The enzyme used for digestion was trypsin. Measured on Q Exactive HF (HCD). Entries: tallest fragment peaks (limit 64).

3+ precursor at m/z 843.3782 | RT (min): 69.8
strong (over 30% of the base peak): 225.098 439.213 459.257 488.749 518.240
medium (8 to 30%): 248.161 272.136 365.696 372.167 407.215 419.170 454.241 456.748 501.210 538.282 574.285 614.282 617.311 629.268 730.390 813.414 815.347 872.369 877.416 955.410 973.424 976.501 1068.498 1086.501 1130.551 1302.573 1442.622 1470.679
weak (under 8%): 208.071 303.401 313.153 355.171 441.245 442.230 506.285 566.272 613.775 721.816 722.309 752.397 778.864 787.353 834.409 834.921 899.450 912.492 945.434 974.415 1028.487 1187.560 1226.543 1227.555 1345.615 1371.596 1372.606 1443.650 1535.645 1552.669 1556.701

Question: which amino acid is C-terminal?
The residue is lysine (K).

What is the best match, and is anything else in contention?
SHFEQWGTLTDC[+47.9847]VVM[+15.9949]RDPNTK [90%]

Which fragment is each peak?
[(225.098, "b2"), (248.161, "y2"), (272.136, "internal-RD"), (313.153, "internal-PNT"), (365.696, "y6 2+"), (372.167, "b3"), (407.215, "y7-CH4SO 2+"), (419.170, "internal-M[+15.9949]RD"), (439.213, "y7 2+"), (441.245, "y4-H2O"), (442.230, "y4-NH3"), (456.748, "y8-CH4SO 2+"), (459.257, "y4"), (488.749, "y8 2+"), (501.210, "b4"), (506.285, "y9-CH4SO 2+"), (518.240, "internal-VM[+15.9949]RD"), (538.282, "y9 2+"), (574.285, "y5"), (613.775, "y10 2+"), (614.282, "y10 2+ isotope"), (629.268, "b5"), (721.816, "y12 2+"), (730.390, "y6"), (787.353, "a6"), (815.347, "b6"), (872.369, "b7"), (877.416, "y7"), (912.492, "y8-CH4SO"), (955.410, "b8-H2O"), (973.424, "b8"), (1068.498, "b9-H2O"), (1086.501, "b9"), (1187.560, "b10"), (1226.543, "y10"), (1227.555, "y10 isotope"), (1302.573, "b11"), (1442.622, "y12")]

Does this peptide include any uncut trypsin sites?
1 altogether: after R16.

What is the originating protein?
Heterogeneous nuclear ribonucleoprotein A1 (HNRNPA1, P09651), residues 32 to 52; it is shared, with other genes numbering 2.

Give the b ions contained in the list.
b2, b3, b4, b5, b6, b7, b8, b9, b10 and b11.

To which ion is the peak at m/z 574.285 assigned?
m/z 574.285 is identified as y5, representing the last 5 residues (DPNTK), charge 1+.